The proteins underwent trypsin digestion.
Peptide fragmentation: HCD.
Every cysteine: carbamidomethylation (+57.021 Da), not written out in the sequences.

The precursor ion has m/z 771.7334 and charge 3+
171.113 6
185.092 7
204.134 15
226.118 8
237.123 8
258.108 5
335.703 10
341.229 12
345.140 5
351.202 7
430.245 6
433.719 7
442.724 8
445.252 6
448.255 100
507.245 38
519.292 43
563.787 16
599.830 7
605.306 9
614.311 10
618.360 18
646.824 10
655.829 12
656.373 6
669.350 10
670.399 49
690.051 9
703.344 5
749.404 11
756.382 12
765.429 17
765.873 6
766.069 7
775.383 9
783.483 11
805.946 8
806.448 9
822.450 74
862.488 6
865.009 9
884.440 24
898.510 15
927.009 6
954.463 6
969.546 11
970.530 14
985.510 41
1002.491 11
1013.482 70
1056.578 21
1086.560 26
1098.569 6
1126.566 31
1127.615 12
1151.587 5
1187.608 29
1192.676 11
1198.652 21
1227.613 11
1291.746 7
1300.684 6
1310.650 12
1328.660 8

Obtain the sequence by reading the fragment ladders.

Precursor m/z 771.7334 at 3+ works out to 2312.178 Da neutral mass.

y series, read from the C-terminus, beginning at water plus a proton (19.018):
y2 204.134: +185.116 = a gap, perhaps G + K
y3 351.202: +147.068 = F
y4 448.255: +97.053 = P
y5 519.292: +71.037 = A
y6 618.360: +99.068 = V
y7 765.429: +147.069 = F
y8 822.450: +57.021 = G
y9 985.510: +163.060 = Y
y10 1086.560: +101.050 = T
y11 1187.608: +101.048 = T
y12 1300.684: +113.076 = L/I
Step from the last y ion to MH+: 1012.50 = a stretch that the mass alone does not identify

From the N-terminus, the b series, with one proton (1.007) as its origin:
b? 341.229: +340.222 = a stretch that the mass alone does not identify
b? 669.350: +328.121 = a stretch that the mass alone does not identify
b? 756.382: +87.032 = S
b? 884.440: +128.058 = Q
b? 1013.482: +129.042 = E
b? 1126.566: +113.084 = L/I
b? 1227.613: +101.047 = T
b? 1328.660: +101.047 = T

What the steps support is [340.222][328.121]SQELTTYGFVAPF[185.116]; they leave the rest open. L = Leu or Ile.

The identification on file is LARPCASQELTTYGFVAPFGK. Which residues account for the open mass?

340.222: LAR, 340.222 by calculation
328.121: PC[Carbamidomethyl]A, 328.121 by calculation
185.116: GK, 185.116 by calculation
Calculated mass 2312.162 Da; observed 2312.178 Da.

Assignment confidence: 90%
Marked peaks:
* 171.11 = internal VA
* 204.13 = y2
* 258.11 = internal QE
* 341.23 = b3
* 345.14 = internal SQE
* 351.20 = y3
* 430.25 = y4-H2O
* 433.72 = b8-H2O++
* 442.72 = b8++
* 448.26 = y4
* 507.25 = b9++
* 519.29 = y5
* 563.79 = b10++
* 605.31 = b11-H2O++
* 614.31 = b11++
* 618.36 = y6
* 655.83 = b12-H2O++
* 669.35 = b6
* 756.38 = b7
* 765.43 = y7
* 765.87 = b14-H2O++
* 822.45 = y8
* 884.44 = b8
* 985.51 = y9
* 1013.48 = b9
* 1086.56 = y10
* 1098.57 = a10
* 1126.57 = b10
* 1187.61 = y11
* 1227.61 = b11
* 1300.68 = y12
* 1310.65 = b12-H2O
* 1328.66 = b12